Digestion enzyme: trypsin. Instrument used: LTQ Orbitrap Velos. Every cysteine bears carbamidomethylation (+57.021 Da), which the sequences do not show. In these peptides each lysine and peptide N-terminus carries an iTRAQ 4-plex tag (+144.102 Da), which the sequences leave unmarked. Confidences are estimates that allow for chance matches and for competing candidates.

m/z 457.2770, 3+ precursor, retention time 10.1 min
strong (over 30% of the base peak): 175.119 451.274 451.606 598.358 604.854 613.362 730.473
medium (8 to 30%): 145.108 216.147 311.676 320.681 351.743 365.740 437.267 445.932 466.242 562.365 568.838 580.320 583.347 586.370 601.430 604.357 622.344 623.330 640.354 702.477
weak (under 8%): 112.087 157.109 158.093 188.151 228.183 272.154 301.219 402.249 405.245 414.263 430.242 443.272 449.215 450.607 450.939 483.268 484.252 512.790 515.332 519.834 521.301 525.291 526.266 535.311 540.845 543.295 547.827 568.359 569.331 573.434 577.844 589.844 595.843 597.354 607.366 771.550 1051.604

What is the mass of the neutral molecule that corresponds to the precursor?
With 1.00728 as the proton mass, (m/z − 1.00728) × 3 = 1368.809 Da.

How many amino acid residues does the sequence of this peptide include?
Peptide length = 9 residues.

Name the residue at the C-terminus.
That is arginine (R).

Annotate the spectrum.
175.119	y1
451.606	p-NH3³⁺
451.274	p-H2O³⁺
730.473	b4
598.358	b8²⁺
320.681	y5²⁺
601.430	b3
466.242	int(PPRD)
365.740	b4²⁺
623.330	y5-NH3
311.676	y5-H2O²⁺
622.344	y5-H2O
640.354	y5
702.477	a4
145.108	cleaved tag
216.147	b1
568.838	y8-H2O²⁺
577.844	y8²⁺
569.331	y8-NH3²⁺
525.291	y4-H2O
573.434	a3
272.154	y4²⁺
188.151	a1
414.263	b5²⁺
540.845	b7²⁺
515.332	int(LKE)
512.790	y7-NH3²⁺
589.844	b8-NH3²⁺
402.249	int(KE)
158.093	y1-NH3
112.087	imm(R-NH3)
301.219	b3²⁺
157.109	y1-H2O
521.301	y7²⁺

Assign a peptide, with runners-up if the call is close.
ALKEPPRDR
ID confidence: 99%

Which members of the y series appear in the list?
y1, y4, y5, y7 and y8.

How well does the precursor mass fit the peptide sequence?
Error +0.8 ppm vs. calculated m/z 457.2766.